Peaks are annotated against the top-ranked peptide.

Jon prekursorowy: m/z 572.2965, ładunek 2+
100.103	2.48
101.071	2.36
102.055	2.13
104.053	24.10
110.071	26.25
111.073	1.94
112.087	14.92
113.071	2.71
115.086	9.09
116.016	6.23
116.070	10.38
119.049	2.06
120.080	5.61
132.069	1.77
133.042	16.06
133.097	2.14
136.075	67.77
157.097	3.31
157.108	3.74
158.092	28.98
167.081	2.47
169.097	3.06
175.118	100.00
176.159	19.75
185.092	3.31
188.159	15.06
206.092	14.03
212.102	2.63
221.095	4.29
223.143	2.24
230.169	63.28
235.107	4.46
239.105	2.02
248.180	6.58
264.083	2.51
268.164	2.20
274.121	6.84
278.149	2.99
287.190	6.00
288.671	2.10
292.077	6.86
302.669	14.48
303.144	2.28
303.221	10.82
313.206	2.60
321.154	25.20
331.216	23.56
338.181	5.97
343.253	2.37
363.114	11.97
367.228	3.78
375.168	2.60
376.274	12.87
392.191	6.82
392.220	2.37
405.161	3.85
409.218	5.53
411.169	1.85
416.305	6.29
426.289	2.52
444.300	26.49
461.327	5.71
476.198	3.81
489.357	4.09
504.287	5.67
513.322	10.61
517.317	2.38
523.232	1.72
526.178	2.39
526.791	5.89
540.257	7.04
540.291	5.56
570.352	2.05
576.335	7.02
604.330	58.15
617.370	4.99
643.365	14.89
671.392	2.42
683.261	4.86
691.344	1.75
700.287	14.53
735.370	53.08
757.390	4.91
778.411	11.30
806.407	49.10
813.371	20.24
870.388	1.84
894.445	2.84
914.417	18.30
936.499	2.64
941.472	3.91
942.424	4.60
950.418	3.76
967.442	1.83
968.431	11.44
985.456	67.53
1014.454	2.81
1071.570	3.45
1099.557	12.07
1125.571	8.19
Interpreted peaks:
y1	175.118
y2	338.181
y3	409.218
y4	540.257
y5	700.287
y6	813.371
b1	331.216
b2	444.300
b3	604.330
b4	735.370
b5	806.407
y1-H2O	157.108
y1-NH3	158.092
y2-NH3	321.154
y3-NH3	392.191
y4-NH3	523.232
y5-NH3	683.261
b2-H2O	426.289
a1	303.221
a2	416.305
a3	576.335
a5	778.411
internal AY	235.107
internal C(cam)M-CO	264.083
internal IC(cam)	274.121
internal C(cam)M	292.077
internal C(cam)MA	363.114
internal IC(cam)M	405.161
internal IC(cam)MA	476.198
internal C(cam)MAY	526.178
Imm-M	104.053
Imm-R-NH3	112.087
Imm-C(cam)	133.042
Imm-Y	136.075
tag ion	230.169
Peptide call: (tmt)-TIC(cam)MAYR
Probability: 0.99
Modified residues: a TMT 6/10/11-plex tag on the N-terminus and carbamidomethylation on C3; Calculated mass: 1142.5779 Da; Precursor error: +0.5 ppm; Intensity explained: 62%; Cleavages seen: 6 of 6; Protein: Cation-transporting P-type ATPase N-terminal domain-containing protein (NEMVEDRAFT_v1g166011, A7S3I0); Position in protein: 616-622; Protein's organism: Nematostella vectensis; Residues whose order the peaks leave open: none

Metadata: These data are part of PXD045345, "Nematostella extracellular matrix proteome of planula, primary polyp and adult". Taxonomy: Nematostella vectensis. Recorded for this sample: material: decellularized mesoglea (extracellular matrix). The proteins underwent trypsin digestion. The mass spectrometer was Q Exactive.